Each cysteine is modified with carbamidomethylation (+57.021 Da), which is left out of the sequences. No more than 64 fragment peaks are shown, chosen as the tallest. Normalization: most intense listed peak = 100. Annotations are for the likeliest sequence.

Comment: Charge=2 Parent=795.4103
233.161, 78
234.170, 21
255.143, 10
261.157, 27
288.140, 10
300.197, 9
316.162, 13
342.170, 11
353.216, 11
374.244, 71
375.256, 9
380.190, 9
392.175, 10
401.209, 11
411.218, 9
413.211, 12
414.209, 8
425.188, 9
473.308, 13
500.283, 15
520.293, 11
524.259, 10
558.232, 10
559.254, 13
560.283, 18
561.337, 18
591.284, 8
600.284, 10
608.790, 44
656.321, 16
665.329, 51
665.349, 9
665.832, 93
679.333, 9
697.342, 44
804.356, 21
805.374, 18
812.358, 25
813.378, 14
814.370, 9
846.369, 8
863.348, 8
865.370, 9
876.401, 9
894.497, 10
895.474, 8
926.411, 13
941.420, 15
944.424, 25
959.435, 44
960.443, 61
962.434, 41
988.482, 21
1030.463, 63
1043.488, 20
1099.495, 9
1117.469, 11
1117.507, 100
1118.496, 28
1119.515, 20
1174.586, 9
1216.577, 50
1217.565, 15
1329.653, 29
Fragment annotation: a2 233.16 | y2 255.14 | b2 261.16 | b3 374.24 | y4 413.21 | b4 473.31 | y10^2+ 559.25 | y5 560.28 | y11^2+ 608.79 | y12-H2O^2+ 656.32 | y12^2+ 665.33 | y6-H2O 679.33 | y6 697.34 | y7 812.36 | y8-H2O 941.42 | y8 959.44 | y9 1030.46 | y10-H2O 1099.50 | y10 1117.51 | y11 1216.58 | y12 1329.65
Top hit: FIIVSAFDHFASVH
Conf.: confident, 99%
Monoisotopic mass: 1588.8038 Da
Mass error: +1.4 ppm
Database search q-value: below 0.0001
Taxon: Homo sapiens
Measured neutral mass: 1588.806 Da

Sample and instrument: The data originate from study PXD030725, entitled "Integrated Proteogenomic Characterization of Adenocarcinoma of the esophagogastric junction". Sample from Homo sapiens. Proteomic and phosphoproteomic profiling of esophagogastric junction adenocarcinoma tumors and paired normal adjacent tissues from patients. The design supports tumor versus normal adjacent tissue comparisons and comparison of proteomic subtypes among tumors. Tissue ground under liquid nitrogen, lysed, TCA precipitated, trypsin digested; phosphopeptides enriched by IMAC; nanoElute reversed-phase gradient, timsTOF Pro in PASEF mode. The digesting enzyme was trypsin.